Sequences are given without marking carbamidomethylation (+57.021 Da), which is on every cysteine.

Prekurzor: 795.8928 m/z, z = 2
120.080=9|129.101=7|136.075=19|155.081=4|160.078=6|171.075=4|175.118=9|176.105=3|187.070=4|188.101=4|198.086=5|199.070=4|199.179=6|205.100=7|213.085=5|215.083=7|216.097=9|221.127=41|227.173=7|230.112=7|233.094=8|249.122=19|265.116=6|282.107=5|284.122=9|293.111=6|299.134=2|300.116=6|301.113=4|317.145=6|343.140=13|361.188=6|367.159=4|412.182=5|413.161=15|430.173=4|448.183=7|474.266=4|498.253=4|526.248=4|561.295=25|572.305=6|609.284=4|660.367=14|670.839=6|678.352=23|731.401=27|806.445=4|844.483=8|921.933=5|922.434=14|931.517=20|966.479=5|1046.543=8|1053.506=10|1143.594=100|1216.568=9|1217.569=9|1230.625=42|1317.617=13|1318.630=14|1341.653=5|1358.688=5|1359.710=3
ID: MTQSPDSLAVSLGER (confident, 99%)
PTMs: none
Chemical formula: C65H111N19O25S
Calculated monoisotopic mass: 1589.7719 Da
Precursor mass error: -0.5 ppm
Explained intensity: 50%
From protein: Immunoglobulin kappa variable 4-1 (IGKV4-1, P06312)
Protein positions: 24-38
Organism: Homo sapiens
Residues the ladder does not order: M1-T2, Q3-S4, G13-E14
Fragment ions: 175.118 y1 | 187.070 internal-GE | 188.101 internal-QS-28 | 198.086 internal-QS-18 | 205.100 a2 | 213.085 internal-PD | 215.083 b2-18 | 216.097 internal-QS | 230.112 internal-TQ | 233.094 b2 | 282.107 internal-SPD-18 | 299.134 internal-TQS-18 | 300.116 internal-SPD | 317.145 internal-TQS | 343.140 b3-18 | 361.188 y3 | 430.173 b4-18 | 448.183 b4 | 474.266 y4 | 561.295 y5 | 572.305 y11^2+ | 660.367 y6 | 670.839 y13-18^2+ | 731.401 y7 | 844.483 y8 | 931.517 y9 | 1046.543 y10 | 1143.594 y11 | 1341.653 y13-17 | 1358.688 y13

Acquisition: The sample was taken from Homo sapiens. Precursors were fragmented using HCD.